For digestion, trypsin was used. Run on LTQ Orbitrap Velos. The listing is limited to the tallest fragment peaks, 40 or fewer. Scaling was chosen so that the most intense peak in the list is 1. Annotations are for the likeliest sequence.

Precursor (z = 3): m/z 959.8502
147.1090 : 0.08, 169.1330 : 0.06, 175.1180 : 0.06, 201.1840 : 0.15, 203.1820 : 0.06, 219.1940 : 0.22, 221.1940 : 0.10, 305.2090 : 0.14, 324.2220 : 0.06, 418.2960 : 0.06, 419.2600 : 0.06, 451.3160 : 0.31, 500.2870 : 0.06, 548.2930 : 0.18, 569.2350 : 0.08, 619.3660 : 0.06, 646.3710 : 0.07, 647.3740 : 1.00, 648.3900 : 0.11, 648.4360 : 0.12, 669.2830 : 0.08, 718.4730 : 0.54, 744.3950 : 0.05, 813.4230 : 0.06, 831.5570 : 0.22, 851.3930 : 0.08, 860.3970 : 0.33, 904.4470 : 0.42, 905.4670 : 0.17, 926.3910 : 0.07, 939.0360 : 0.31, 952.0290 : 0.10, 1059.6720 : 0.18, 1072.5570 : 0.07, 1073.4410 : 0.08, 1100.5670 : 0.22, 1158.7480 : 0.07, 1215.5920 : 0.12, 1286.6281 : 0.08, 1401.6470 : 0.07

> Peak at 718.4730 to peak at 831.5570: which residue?
The match is leucine or isoleucine (L/I): gap 113.0840, residue mass 113.0841.

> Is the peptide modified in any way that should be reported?
Yes. Reportable: an iTRAQ 8-plex tag on the N-terminus, carbamidomethylation on C6 and an iTRAQ 8-plex tag on K22.

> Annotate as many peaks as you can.
451.3160 y1; 324.2220 y3^2; 718.4730 y4; 831.5570 y5; 1059.6720 y7; 548.2930 b3; 904.4470 b6; 1100.5670 b8; 1215.5920 b9; 1286.6281 b10; 1401.6470 b11; 569.2350 int. PC[Carbamidomethyl]PVD; 305.2090 tag ion

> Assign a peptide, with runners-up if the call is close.
[iTRAQ8plex]-GGEVPC[Carbamidomethyl]PVDADGNFVDLIAPVK[iTRAQ8plex], probability 99%

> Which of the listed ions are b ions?
b3, b6, b8, b9, b10 and b11.

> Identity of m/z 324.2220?
m/z: 324.2220 | Ion: y3^2 | Description: the last 3 residues (PVK), charge 2+

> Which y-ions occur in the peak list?
y1, y3, y4, y5 and y7.